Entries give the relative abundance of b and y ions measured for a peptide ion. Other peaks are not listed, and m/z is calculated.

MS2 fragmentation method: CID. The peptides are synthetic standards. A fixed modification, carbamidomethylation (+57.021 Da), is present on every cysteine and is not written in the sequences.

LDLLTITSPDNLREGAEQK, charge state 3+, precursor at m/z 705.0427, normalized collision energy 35
229.1183 1 b2
342.2024 9 b3
409.2118 3 y7++
455.2864 6 b4
522.7753 2 y9++
556.3341 7 b5
628.8151 22 y11++
661.3151 1 y6
669.4182 12 b6
672.3311 36 y12++
722.8550 85 y13++
770.4658 5 b7
779.3970 45 y14++
829.9208 100 y15++
857.4979 1 b8
886.4629 24 y16++
943.0049 13 y17++
1000.5184 3 y18++

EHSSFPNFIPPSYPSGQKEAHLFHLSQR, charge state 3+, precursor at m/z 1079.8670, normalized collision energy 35
390.2096 2 y3
441.1729 1 b4
503.2936 2 y4
588.2413 7 b5
619.3254 1 y10++
640.3525 5 y5
683.3729 2 y11++
775.9130 2 y13++
787.4210 6 y6
867.9553 16 y15++
900.5050 7 y7
946.4053 5 b8
949.4870 8 y16++
993.0031 11 y17++
1037.5640 11 y8
1041.5294 31 y18++
1059.4894 39 b9
1065.5000 3 b19++
1090.0558 100 y19++
1108.6011 7 y9
1146.5978 17 y20++
1156.5422 2 b10
1169.5480 2 b21++
1220.1321 7 y21++
1237.6437 5 y10
1277.1534 1 y22++
1299.6243 1 b23++
1325.6799 92 y23++
1365.7386 2 y11
1368.1537 2 b24++
1399.2141 8 y24++
1442.7301 10 y25++
1468.2118 1 b26++
1486.2461 18 y26++
1503.6903 1 b13
1532.2411 2 b27++
1734.9034 4 y15

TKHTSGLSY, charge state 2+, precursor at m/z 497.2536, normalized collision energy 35
182.0812 32 y1
230.1499 17 b2
269.1132 59 y2
363.2007 29 b7++
367.2088 7 b3
382.1973 3 y3
406.7167 100 b8++
439.2187 3 y4
446.7298 7 y8++
468.2565 19 b4
526.2507 9 y5
555.2885 8 b5
612.3100 4 b6
627.2985 10 y6
725.3940 57 b7
764.3574 36 y7
812.4261 23 b8

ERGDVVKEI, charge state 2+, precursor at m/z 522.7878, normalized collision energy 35
261.1445 4 y2
286.1510 2 b2
389.2395 15 y3
392.7192 8 b7++
457.2405 100 b8++
458.1994 29 b4
488.3079 3 y4
557.2678 8 b5
587.3763 7 y5
656.3362 55 b6
759.4247 1 y7
784.4312 54 b7

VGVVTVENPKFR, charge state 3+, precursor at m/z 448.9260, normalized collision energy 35
157.0972 3 b2
256.1656 12 b3
322.1874 1 y2
331.1927 7 y5++
355.2340 7 b4
395.7140 6 y6++
495.7720 100 y8++
545.3062 80 y9++
547.3351 3 y4
585.8295 2 b11++
594.8404 28 y10++
623.3511 37 y11++
661.3780 2 y5

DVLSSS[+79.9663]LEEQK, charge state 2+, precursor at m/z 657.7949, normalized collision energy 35
215.1026 19 b2
275.1714 7 y2
328.1867 20 b3
404.2140 17 y3
415.2187 15 b4
450.6891 1 y7++
494.2052 4 y8++
502.2508 11 b5
533.2566 33 y4
550.7472 100 y9++
600.2814 37 y10++
646.3406 7 y5
782.3332 4 b7
813.3390 19 y6
900.3710 25 y7
911.3758 11 b8
987.4031 64 y8
1040.4183 5 b9
1100.4871 19 y9
1168.4769 7 b10

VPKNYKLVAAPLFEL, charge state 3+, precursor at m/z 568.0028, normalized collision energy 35
261.1445 2 y2
408.2129 2 y3
471.7922 3 b8++
507.3108 3 b9++
542.8293 10 b10++
618.3497 3 y5
647.8977 25 b12++
689.3868 1 y6
721.4319 40 b13++
785.9532 100 b14++

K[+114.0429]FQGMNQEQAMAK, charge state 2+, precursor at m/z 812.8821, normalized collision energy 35
339.1680 2 y6++
349.1904 13 y3
390.2136 34 b2
420.2275 19 y4
518.2722 46 b3
548.2861 18 y5
554.2497 1 y10++
575.2936 8 b4
618.2790 2 y11++
638.7906 3 b10++
677.3287 19 y6
691.8132 6 y12++
704.3109 3 b11++
706.3341 25 b5
739.8294 7 b12++
805.3873 13 y7
820.3770 3 b6
919.4302 49 y8
948.4356 11 b7
1050.4707 17 y9
1077.4781 14 b8
1107.4922 100 y10
1205.5367 13 b9
1235.5507 61 y11
1276.5739 13 b10
1382.6191 10 y12
1407.6144 21 b11
1478.6515 15 b12

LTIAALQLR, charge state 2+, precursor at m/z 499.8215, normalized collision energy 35
175.1190 10 y1
215.1390 29 b2
265.1765 5 y4++
288.2030 29 y2
328.2231 17 b3
392.7556 76 y7++
399.2602 31 b4
416.2616 48 y3
443.2794 10 y8++
470.2973 26 b5
529.3456 83 y4
583.3813 14 b6
600.3828 95 y5
671.4199 95 y6
711.4399 17 b7
784.5040 100 y7
824.5240 7 b8
885.5516 7 y8